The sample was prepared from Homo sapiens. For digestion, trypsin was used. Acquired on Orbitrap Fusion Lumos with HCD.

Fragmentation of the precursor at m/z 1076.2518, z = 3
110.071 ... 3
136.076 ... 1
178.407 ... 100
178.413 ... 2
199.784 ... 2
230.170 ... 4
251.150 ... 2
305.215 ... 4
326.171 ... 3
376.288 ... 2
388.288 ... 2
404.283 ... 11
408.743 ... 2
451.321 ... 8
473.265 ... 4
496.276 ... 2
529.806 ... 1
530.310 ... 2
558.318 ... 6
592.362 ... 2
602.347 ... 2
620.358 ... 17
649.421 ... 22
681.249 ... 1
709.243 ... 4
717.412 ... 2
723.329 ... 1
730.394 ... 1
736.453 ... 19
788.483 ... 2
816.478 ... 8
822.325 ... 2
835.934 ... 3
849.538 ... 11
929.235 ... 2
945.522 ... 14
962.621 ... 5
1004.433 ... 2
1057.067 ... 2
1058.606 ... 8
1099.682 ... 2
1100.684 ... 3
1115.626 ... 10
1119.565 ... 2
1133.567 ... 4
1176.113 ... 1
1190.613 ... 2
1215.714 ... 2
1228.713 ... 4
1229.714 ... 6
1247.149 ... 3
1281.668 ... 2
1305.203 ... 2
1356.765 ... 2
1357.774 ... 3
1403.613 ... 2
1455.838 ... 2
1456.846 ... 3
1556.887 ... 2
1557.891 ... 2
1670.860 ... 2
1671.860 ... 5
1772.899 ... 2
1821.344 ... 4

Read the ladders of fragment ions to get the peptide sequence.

The neutral mass calculated from the precursor m/z 1076.2518 and charge 3+ is 3225.734 Da.

y series, read from the C-terminus, beginning at water plus a proton (19.018):
y1 451.321: +432.303 = K(+304.21)
y3 649.421: +198.100 = a gap, perhaps P + T
y4 736.453: +87.032 = S
y5 849.538: +113.085 = L/I
y6 962.621: +113.083 = L/I
y7 1099.682: +137.061 = H
y? 1670.860: +571.178 = unidentified residues
Final y -> MH+: 1555.88 = unidentified residues

From the N-terminus, the b series, with one proton (1.007) as its origin:
b1 404.283: +403.276 = V with the terminal +304.21
b3 620.358: +216.075 = a gap, perhaps D + T, or E + S
b4 717.412: +97.054 = P
b5 816.478: +99.066 = V
b6 945.522: +129.044 = E
b7 1058.606: +113.084 = L/I
b8 1115.626: +57.020 = G
b9 1228.713: +113.087 = L/I
b10 1356.765: +128.052 = Q
b11 1455.838: +99.073 = V
b12 1556.887: +101.049 = T

So far the sequence reads [TMTpro]-V[216.075 Da]PVELGLQVT[571.178 Da]HLLS[198.100 Da]K[TMTpro], with masses in place of the unread parts. Mass does not tell L from I, so L stands for either.

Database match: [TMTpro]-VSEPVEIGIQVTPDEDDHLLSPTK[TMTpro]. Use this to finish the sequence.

SE weighs 216.075, for the gap of 216.075.
PDEDD weighs 571.176, for the gap of 571.178.
PT weighs 198.100, for the gap of 198.100.
Calculated mass 3225.727 Da; observed 3225.734 Da.

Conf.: 99%
Interpreted peaks: H immonium 110.071, int(HL) 251.150, intact tag 305.215, int(EPV) 326.171, a1 376.288, b1 404.283, y1 451.321, int(PVEIG) 496.276, a3 592.362, b3-18 602.347, b3 620.358, y3 649.421, int(PDEDDH) 709.243, b4 717.412, y4 736.453, a5 788.483, b5 816.478, y12^2 835.934, y5 849.538, b6 945.522, y6 962.621, b7 1058.606, y7 1099.682, y7 isotope 1100.684, b8 1115.626, b9 1228.713, b9 isotope 1229.714, y20-17^2 1247.149, b10 1356.765, b10 isotope 1357.774, b11 1455.838, b11 isotope 1456.846, b12 1556.887, b12 isotope 1557.891, y12 1670.860